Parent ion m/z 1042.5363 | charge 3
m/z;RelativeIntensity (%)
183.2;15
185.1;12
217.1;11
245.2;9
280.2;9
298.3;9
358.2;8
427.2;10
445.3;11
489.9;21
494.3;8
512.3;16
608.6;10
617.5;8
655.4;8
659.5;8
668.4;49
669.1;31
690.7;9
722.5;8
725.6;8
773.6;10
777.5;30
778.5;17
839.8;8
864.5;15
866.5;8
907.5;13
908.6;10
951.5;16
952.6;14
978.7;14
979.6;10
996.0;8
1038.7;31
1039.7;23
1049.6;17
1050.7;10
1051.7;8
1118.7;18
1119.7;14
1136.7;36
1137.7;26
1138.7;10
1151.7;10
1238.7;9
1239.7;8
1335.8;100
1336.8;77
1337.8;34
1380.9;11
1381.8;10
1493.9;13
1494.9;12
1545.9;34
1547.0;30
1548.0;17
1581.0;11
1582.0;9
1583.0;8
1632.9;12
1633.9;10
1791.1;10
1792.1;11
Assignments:
777.5,y7
864.5,y8
951.5,y9
1038.7,y10
1151.7,y11
1238.7,y12
1335.8,y13
668.4,y13 2+
1545.9,y15
773.6,y15 2+
1632.9,y16
996.0,y19 2+
512.3,b5
722.5,b7
907.5,b9
978.7,b10
489.9,b10 2+
1049.6,b11
1136.7,b12
617.5,b13 2+
1380.9,b14
1493.9,b15
1581.0,b16
839.8,b17 2+
1791.1,b18
494.3,b5-H2O
1118.7,b12-H2O
778.5,y7 isotope
979.6,b10 isotope
1039.7,y10 isotope
1050.7,b11 isotope
1119.7,b12-H2O isotope
1137.7,b12 isotope
1239.7,y12 isotope
1336.8,y13 isotope
1381.8,b14 isotope
1547.0,y15 isotope
1582.0,b16 isotope
1633.9,y16 isotope
1792.1,b18 isotope
Candidate: HSSLSPLGQAASPFLSPIPSLSSSPSSSPFR
How sure: 0.99
Monoisotopic mass: 3124.5829 Da; Error: +1.3 ppm; Matched intensity: 73%; Cleavages seen: 18 of 30; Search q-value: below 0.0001; Taxon: Toxoplasma gondii; Neutral mass: 3124.587 Da

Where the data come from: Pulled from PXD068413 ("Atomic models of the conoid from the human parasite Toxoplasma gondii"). The sample analysed here came from Toxoplasma gondii. Cryo-EM structures of the Toxoplasma gondii conoid complexes were determined and conoid proteins identified. Proteomics of isolated conoid preparations (gel-separated, pooled sections) supported protein identification; a single run is deposited. Cleavage enzyme: trypsin. Source instrument: Orbitrap Eclipse. Fragments were measured at unit resolution, so match them within 0.5 m/z.